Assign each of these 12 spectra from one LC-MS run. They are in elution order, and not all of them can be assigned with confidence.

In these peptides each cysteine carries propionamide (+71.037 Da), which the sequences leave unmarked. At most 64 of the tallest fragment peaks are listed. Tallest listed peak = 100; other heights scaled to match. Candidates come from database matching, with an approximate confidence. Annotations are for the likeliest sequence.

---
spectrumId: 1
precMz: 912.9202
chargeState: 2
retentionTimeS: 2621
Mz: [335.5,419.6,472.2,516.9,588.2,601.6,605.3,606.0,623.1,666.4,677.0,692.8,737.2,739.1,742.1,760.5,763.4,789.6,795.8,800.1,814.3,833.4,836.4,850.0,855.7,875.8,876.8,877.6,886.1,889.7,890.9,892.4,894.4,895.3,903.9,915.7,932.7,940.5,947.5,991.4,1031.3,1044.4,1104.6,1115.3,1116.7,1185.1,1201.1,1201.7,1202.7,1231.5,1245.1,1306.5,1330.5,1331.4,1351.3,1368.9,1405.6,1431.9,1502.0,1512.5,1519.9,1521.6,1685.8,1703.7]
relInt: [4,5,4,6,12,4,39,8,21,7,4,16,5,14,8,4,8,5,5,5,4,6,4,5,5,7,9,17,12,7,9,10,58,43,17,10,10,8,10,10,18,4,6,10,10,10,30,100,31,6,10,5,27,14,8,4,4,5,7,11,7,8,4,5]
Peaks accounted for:
mz,ion
763.4,y6
877.6,y7 +N
991.4,y8 +N
1201.7,y10 +PL
601.6,y10(2+)
1330.5,y11 +E
876.8,y15(2+)
623.1,b6
833.4,b8 +PL
947.5,b9 +N
1306.5,b12 +NAC
1405.6,b13 +V
605.3,b6-H2O
1044.4,b10-NH3
1115.3,b11-NH3
1202.7,y10 13C
1331.4,y11 13C
Possible peptides:
- AYASTEPLNNACVDER as its M+1 isotope, 0.99
Intensity explained: 41% | Protein: MurNAc-LAA domain-containing protein (CPZ25_009740, A0A4P9C869) | Residues the ladder does not order: Y2-T5, P7-L8, A11-C12, D14-R16

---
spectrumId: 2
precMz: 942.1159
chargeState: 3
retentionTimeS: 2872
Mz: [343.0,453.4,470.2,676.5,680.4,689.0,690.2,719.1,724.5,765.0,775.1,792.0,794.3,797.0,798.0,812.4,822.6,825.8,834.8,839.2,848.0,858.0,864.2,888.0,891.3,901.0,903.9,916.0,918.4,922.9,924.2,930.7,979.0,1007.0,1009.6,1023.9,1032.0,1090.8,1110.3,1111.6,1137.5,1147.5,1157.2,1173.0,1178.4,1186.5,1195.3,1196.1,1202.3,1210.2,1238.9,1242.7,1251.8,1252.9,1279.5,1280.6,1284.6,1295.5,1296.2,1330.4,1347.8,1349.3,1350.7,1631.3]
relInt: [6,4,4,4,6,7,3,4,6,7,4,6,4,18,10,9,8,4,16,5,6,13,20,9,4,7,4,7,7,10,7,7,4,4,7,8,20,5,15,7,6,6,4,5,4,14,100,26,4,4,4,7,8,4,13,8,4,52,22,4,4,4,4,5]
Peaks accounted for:
mz,ion
1110.3,y9
1195.3,y20(2+)
797.0,y20(3+)
1251.8,y21(2+) +L
834.8,y21(3+)
1295.5,y22(2+) +S
864.2,y22(3+)
1007.0,b18(2+)
794.3,y6-NH3
1279.5,b22-H2O(2+)
1186.5,y20-H2O(2+) or y20-NH3(2+)
Possible peptides:
- AYSLPTETEEQKAHKAEVMEECTK as its M+1 isotope, 0.60
- AYSLPTETEEQ(+0.98)KAHKAEVMEECTK, 0.30
Protein: Sugar ABC transporter substrate-binding protein (CPZ25_011940, A0A4V1GM45)

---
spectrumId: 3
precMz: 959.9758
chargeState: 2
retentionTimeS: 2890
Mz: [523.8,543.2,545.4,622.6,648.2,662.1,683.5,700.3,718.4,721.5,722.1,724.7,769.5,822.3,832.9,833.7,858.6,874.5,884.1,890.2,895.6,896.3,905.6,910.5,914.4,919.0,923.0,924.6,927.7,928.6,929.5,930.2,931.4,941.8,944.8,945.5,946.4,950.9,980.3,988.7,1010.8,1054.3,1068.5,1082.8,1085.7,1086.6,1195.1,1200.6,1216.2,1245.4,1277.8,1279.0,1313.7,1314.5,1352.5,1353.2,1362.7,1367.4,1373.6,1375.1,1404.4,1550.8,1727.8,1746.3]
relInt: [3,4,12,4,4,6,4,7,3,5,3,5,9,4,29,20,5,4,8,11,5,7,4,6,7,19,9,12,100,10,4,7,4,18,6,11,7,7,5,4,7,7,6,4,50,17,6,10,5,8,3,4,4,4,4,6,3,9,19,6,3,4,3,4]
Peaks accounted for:
mz,ion
545.4,y4
874.5,y7 +TLD
988.7,y8 +N
1085.7,y9 +P
1200.6,y10 +D
1313.7,y11 +I
721.5,y12(2+) +K
718.4,b6
1373.6,b12
1068.5,y9-NH3
769.5,y13-H2O(2+)
700.3,b6-H2O
1086.6,y9 13C
1314.5,y11 13C
Possible peptides:
- M(+15.99)QSNKIDPNTLDLQER as its M+1 isotope, 0.99
Intensity explained: 26% | Protein: Small ribosomal subunit protein uS5 (rpsE, A0A4P9CAI4) | Residues the ladder does not order: M1-N4, T10-D12, L13-R16

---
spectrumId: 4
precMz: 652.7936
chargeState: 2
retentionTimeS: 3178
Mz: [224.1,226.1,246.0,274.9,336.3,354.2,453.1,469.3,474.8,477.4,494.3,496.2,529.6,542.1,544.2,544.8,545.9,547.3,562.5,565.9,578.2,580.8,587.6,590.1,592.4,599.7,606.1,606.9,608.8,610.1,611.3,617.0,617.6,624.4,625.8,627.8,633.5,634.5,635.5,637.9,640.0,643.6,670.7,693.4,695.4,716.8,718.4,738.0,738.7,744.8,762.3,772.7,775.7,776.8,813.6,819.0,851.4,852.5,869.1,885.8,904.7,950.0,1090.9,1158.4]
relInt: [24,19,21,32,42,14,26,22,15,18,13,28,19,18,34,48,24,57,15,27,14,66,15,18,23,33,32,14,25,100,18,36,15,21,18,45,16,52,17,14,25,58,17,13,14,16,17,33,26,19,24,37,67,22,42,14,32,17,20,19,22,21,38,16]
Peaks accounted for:
mz,ion
738.0,y6
851.4,y7 +I
950.0,y8 +V
544.2,y9(2+) +H
354.2,b3 +SEH
453.1,b4 +V
608.8,y10(2+) or y5
852.5,y7 13C
Possible peptides:
- SEHVIEDMMGR as its M+1 isotope, 0.99
Intensity explained: 12% | Protein: Threonylcarbamoyl-AMP synthase (CPZ25_010925, A0A4P9C8C4) | Residues the ladder does not order: S1-E2, E6-R11

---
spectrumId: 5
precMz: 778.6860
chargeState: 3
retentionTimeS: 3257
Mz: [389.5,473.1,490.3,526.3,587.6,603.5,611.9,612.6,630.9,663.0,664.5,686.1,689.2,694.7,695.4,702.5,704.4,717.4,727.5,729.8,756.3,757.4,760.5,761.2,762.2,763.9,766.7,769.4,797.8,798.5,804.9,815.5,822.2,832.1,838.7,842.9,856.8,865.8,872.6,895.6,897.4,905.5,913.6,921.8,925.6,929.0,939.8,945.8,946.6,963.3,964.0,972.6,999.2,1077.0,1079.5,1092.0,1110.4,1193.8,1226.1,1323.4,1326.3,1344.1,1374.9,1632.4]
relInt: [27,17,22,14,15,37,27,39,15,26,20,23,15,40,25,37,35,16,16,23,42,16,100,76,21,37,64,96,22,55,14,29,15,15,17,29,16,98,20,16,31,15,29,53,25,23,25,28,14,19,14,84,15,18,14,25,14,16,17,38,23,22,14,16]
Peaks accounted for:
mz,ion
389.5,y3 +NQK
490.3,y4 +T
603.5,y5 +L
702.5,y6 +V
945.8,y8 +NE
611.9,y10(2+) +NY
704.4,y12(2+) +NA
925.6,b9
694.7,b13(2+)
865.8,b16(2+) +NEV
921.8,b17(2+) +L
972.6,b18(2+) +T
838.7,y15-H2O(2+)
939.8,y17-H2O(2+)
856.8,b16-H2O(2+)
946.6,y8 13C
Possible peptides:
- SEGYSDTNANANYNEVLTNQK as its M+2 isotope, 0.90
Intensity explained: 31% | Protein: Capsular biosynthesis protein (CPZ25_007815, A0A4P9C725) | Residues the ladder does not order: S1-A9, N10-A11, N12-Y13, N14-E15, N19-K21

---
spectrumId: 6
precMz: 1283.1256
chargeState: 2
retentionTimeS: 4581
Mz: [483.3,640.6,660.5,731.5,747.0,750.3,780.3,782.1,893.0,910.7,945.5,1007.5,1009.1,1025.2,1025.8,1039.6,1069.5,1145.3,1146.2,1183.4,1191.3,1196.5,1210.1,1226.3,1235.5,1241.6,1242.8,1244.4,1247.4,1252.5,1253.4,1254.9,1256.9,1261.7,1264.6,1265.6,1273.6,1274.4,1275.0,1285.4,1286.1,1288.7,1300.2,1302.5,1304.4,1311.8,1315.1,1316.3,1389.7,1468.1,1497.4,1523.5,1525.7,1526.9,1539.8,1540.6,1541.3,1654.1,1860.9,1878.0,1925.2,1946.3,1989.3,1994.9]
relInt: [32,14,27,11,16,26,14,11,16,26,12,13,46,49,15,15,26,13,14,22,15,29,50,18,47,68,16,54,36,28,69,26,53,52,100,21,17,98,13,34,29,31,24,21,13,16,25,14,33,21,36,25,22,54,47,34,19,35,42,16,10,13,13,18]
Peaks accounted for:
mz,ion
731.5,y7
1025.2,y9 +FF
1253.4,y11 +VE
1525.7,y14 +NGT
1247.4,y23(2+)
782.1,b8
1039.6,b10 +EK
1539.8,b15
1007.5,y9-H2O
483.3,a5
1273.6,prec-H2O(2+)
1274.4,prec-NH3(2+)
Possible peptides:
- AGERPEAAEKNGTVEFFSSPIDGR as its M+1 isotope, 0.75

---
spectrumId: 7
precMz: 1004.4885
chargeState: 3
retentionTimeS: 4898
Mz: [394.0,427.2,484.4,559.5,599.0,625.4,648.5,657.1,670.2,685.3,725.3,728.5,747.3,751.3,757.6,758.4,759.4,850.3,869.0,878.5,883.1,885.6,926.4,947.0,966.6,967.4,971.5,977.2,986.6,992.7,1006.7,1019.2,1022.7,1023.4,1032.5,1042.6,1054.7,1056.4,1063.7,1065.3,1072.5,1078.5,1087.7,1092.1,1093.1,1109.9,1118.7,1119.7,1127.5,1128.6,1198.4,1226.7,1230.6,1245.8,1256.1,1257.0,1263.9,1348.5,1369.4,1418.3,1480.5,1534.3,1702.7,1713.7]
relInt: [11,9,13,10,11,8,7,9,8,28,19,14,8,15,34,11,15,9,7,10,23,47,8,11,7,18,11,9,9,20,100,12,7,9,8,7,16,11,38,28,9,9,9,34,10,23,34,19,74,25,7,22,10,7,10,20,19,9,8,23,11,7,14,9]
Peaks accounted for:
mz,ion
559.5,y5
757.6,y7 +PT
885.6,y9 +GA
1065.3,y21(2+)
966.6,y28(3+)
1063.7,b20(2+)
1092.1,b21(2+) +G
1127.5,b22(2+) +A
1226.7,b24(2+) +PT
1369.4,b27(2+) +GLD
484.4,y4-H2O
869.0,b17-H2O(2+)
1054.7,b20-H2O(2+)
1118.7,b22-H2O(2+)
758.4,y7 13C
Possible peptides:
- IGHAQDMEGGTGCTVIINEQGAPTGLDVR as its M+1 isotope, 0.90
Intensity explained: 35% | Protein: Peptidase S58 family protein (CPZ25_009640, A0A2A5T8F0) | Residues the ladder does not order: G2-E8, G9-Q20, P23-T24, G25-D27, V28-R29

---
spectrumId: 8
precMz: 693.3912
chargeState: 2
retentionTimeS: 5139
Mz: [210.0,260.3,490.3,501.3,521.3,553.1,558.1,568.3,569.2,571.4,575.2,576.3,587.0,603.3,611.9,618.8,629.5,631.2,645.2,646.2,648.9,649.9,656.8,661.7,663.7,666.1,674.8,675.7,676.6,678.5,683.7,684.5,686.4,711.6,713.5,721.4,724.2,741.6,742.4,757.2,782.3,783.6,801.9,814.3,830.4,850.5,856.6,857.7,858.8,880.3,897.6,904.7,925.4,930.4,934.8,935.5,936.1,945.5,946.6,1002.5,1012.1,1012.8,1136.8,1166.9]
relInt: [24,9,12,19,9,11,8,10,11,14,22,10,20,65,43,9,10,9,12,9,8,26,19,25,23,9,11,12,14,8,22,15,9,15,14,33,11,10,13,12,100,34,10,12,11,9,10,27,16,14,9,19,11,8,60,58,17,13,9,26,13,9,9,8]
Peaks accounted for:
mz,ion
571.4,y5
782.3,y8 +PGG
945.5,y9 +Y
1002.5,y10 +G
587.0,y12(2+) +GL
603.3,b6
757.2,b8 +PG
814.3,b9 +G
683.7,prec-H2O(2+)
946.6,y9 13C
Possible peptides:
- VLGLGYPGGPAIDR as its M+1 isotope, 0.99
Intensity explained: 25% | Protein: tRNA N6-adenosine threonylcarbamoyltransferase (tsaD, A0A4P9CBR0) | Residues the ladder does not order: V1-L2, G3-L4, P7-G8, P10-R14

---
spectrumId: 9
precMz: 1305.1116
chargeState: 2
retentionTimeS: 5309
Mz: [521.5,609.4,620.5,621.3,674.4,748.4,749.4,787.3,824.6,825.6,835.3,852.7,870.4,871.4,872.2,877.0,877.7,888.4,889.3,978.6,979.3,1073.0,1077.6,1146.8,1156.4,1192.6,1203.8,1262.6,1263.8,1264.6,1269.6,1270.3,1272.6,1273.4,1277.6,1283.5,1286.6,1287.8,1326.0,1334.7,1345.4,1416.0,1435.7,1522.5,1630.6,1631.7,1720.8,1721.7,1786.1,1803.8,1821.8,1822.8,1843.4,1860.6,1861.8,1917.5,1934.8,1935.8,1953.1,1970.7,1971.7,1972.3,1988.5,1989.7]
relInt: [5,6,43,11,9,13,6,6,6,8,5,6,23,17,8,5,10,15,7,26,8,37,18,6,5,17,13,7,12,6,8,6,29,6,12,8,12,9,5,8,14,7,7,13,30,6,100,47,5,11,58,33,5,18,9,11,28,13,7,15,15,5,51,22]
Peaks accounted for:
mz,ion
620.5,y5
748.4,y7 +GA
978.6,y9 +TE
1077.6,y10 +V
1192.6,y11 +D
1263.8,y12 +A
1334.7,y13 +A
1435.7,y14 +T
1522.5,y15 +S
1720.8,y17 +PT
1821.8,y18 +T
1934.8,y19 +L
1073.0,y21(2+) +PI
1146.8,y22(2+) +M(+15.99)
1203.8,y23(2+) +N
787.3,b7
888.4,b8 +T
1345.4,b13
1630.6,b16 +ADV
1860.6,b18 +TE
1803.8,y18-H2O
870.4,b8-H2O
1156.4,b11-NH3
1970.7,b20-H2O
674.4,b6 or y6-NH3
749.4,y7 13C
889.3,b8 13C
1631.7,b16 13C
1721.7,y17 13C
1822.8,y18 13C
1861.8,b18 13C
1935.8,y19 13C
1971.7,b20-H2O 13C
Possible peptides:
- SDNM(+15.99)PILTPTSTAADVTEGAPNSFR as its M+1 isotope, 0.99
Intensity explained: 68% | Protein: Amino acid-binding protein (CPZ25_019040, A0A4P9CEZ6) | Residues the ladder does not order: S1-D2, P5-I6, P9-T10, T17-E18, G19-A20, P21-R25

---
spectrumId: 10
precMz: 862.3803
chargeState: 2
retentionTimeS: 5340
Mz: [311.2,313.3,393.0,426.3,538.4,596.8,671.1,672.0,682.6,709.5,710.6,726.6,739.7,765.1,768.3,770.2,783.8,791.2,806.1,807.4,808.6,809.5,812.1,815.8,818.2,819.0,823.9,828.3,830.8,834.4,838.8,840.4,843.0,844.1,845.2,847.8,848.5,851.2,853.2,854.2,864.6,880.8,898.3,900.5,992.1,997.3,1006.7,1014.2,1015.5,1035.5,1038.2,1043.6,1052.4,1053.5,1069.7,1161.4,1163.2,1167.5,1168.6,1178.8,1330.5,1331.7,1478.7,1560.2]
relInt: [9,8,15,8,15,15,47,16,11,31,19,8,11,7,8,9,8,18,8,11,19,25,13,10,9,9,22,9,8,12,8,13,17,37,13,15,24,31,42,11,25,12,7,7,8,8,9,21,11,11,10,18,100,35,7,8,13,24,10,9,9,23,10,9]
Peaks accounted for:
mz,ion
709.5,y6
1052.4,y9 +PFV
1167.5,y10 +D
1330.5,y11 +Y
393.0,b3 +MNM(+15.99)
671.1,b5 +YD
768.3,b6 +P
1014.2,b8 +FV
791.2,y7-NH3
1035.5,y9-NH3
898.3,b7-NH3
997.3,b8-NH3
853.2,prec-H2O(2+)
672.0,b5 13C
1053.5,y9 13C
1168.6,y10 13C
Possible peptides:
- MNM(+15.99)YDPFVYEQAAK as its M+1 isotope, 0.60
- M(+15.99)NMYDPFVYEQAAK as its M+1 isotope, 0.30
- MNM(+15.99)YDPFVYEQ(+0.98)AAK, 0.05
Protein: DUF1015 domain-containing protein (CPZ25_016595, A0A4P9CDU8)

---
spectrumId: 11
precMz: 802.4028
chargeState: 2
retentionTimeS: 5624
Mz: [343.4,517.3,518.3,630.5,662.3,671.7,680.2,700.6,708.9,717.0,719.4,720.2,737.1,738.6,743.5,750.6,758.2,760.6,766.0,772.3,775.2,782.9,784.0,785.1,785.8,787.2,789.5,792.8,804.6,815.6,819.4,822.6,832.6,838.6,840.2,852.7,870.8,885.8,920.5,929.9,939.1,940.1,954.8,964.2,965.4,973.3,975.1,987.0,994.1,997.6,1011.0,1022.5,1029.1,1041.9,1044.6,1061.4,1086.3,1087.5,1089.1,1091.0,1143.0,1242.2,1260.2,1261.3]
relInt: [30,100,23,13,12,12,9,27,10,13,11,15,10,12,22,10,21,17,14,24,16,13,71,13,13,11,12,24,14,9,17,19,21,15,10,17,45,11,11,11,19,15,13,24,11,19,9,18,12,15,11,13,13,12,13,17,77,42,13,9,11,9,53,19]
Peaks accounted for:
mz,ion
343.4,y3 +PAR
517.3,y4 +C
743.5,y6 +LL
1044.6,y9 +TEA
789.5,b8
973.3,b10 +AL
1086.3,b11 +L
792.8,prec-H2O(2+)
518.3,y4 13C
Possible peptides:
- MGEAAVTEALLCPAR as its M+1 isotope, 0.35

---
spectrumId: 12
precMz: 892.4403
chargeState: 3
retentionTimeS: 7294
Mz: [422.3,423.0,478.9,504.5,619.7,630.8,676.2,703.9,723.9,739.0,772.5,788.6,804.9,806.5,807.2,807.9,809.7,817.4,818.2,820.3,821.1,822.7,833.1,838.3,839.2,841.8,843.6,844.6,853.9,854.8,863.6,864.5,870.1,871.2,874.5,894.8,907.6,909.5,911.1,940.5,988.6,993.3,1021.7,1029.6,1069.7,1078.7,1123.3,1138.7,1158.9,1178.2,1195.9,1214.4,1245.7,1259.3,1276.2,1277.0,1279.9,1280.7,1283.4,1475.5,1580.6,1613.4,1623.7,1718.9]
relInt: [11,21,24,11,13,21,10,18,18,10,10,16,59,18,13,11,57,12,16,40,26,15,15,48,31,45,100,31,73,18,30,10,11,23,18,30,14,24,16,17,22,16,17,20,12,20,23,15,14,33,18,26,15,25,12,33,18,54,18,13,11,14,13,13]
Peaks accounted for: nothing assigned
Possible peptides: no confident match

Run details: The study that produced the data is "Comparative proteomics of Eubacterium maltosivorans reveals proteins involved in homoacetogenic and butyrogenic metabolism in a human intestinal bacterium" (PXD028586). Sample from Eubacterium maltosivorans. Cells harvested at late exponential phase; in-stage-tip preparation with DTT reduction, acrylamide alkylation, on-tip trypsin digestion on C18 membranes; nanoLC-MS/MS on an LTQ-Orbitrap XL. Recorded for this sample: material: cells; time: late exponential phase. Digestion protease: trypsin. MS/MS fragmentation: CID. The fragment scans are low resolution (about ±0.5 m/z).